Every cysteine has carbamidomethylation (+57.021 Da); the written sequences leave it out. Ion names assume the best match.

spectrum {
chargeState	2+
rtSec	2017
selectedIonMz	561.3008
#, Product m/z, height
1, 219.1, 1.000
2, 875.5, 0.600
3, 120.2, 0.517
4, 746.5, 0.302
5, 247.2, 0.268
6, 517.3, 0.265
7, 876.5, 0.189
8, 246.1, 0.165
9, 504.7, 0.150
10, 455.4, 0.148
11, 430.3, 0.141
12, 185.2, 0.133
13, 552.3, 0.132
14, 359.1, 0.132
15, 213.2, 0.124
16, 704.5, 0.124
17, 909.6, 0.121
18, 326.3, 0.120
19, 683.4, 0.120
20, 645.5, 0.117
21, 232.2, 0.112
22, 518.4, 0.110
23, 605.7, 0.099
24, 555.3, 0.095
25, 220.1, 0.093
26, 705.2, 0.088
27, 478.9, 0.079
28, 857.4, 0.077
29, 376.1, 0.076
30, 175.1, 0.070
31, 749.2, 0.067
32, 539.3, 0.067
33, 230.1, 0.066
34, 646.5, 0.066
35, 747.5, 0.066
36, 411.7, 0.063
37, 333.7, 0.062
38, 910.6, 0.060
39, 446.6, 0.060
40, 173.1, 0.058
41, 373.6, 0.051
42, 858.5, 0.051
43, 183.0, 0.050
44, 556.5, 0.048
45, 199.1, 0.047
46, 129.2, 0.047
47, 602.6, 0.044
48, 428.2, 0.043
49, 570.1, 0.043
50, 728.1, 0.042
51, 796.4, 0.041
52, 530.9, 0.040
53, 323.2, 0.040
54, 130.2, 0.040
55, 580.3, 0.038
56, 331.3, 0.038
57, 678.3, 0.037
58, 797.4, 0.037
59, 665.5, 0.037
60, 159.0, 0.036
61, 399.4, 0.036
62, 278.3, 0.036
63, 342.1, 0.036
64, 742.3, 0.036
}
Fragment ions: 175.1 y1 +R, 246.1 y2 +A, 359.1 y3 +L, 430.3 y4 +A, 517.3 y5 +S, 645.5 y6 +Q, 323.2 y6^2, 746.5 y7 +T, 875.5 y8 +E, 247.2 b2 +FV, 376.1 b3 +E, 876.5 b8, 857.4 y8-H2O, 219.1 a2, 552.3 precursor-H2O^2, 518.4 y5+i, 747.5 y7+i
Top hit: FVETQSALAR
Certainty: 0.99
Competing matches: none in contention
Chemical formula: C49H80N14O16
Bonds covered: 8 of 9
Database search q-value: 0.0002
Stretches of unproven order: F1-V2

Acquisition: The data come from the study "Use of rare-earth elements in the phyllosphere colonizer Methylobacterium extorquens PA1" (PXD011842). Organism(s): Methylorubrum extorquens PA1. The sample: strain: PA1; material: bacterial cells; setting: in planta (Arabidopsis thaliana phyllosphere). The proteins were cleaved with trypsin. Instrument: Orbitrap Fusion (fragmentation by HCD). MS2 resolution: low (0.5 m/z tolerance).